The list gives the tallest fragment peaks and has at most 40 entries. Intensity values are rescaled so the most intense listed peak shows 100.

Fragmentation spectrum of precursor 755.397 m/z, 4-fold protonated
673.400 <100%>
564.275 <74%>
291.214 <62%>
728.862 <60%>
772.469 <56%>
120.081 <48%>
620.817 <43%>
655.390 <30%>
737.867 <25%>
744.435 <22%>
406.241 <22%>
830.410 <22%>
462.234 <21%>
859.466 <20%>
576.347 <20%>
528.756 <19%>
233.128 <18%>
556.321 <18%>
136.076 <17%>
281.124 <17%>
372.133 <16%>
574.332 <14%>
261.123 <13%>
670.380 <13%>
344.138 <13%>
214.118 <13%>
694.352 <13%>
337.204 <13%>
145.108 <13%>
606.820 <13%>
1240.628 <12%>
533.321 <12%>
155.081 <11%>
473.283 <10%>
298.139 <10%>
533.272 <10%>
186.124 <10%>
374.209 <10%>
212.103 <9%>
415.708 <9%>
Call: [+144.1021]-QLFHC[+57.0215]PEALFSPYLVNVDAPGIDK[+144.1021]
P(correct): 99%
Next best: n/a
Modified residues: an iTRAQ 4-plex tag on the N-terminus, carbamidomethylation on C5 and an iTRAQ 4-plex tag on K24 | Molecular formula: C134[13C]6H212N32[15N]2O38S | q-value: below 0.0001 | Source protein: Actin-related protein T3 (Actrt3, Q8BXF8) | Location: 247-270 | Taxon: Mus musculus | Observed mass: 3017.559 Da | Order not fixed by the main ion series: Q1-F3, P6-E7, P12-V17, G21-I22
Ion assignments: {"291.21": "y1 +K[+144.1021]", "406.24": "y2 +D", "576.35": "y4 +GI", "673.40": "y5 +P", "337.20": "y5 2+", "744.44": "y6 +A", "859.47": "y7 +D", "533.32": "b3 +[+144.1021]-QLF", "670.38": "b4 +H", "830.41": "b5 +C[+57.0215]", "415.71": "b5 2+", "528.76": "b7 2+ +PE", "564.28": "b8 2+ +A", "1240.63": "b9 +L", "620.82": "b9 2+", "694.35": "b10 2+ +F", "737.87": "b11 2+ +S", "655.39": "y5-H2O", "728.86": "b11-H2O 2+", "155.08": "int PG", "186.12": "int VN-CO", "214.12": "int VN", "233.13": "int PY-CO", "261.12": "int PY", "298.14": "int PEA", "374.21": "int PYL", "120.08": "imm. F", "136.08": "imm. Y", "145.11": "intact tag"}

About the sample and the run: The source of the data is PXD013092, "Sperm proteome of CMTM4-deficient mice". Sample origin: Mus musculus. Experimental condition: material: sperm; itraq mix: Cmtm4 knockout and wild type. Protein digestion was performed with trypsin. Spectra from Q Exactive.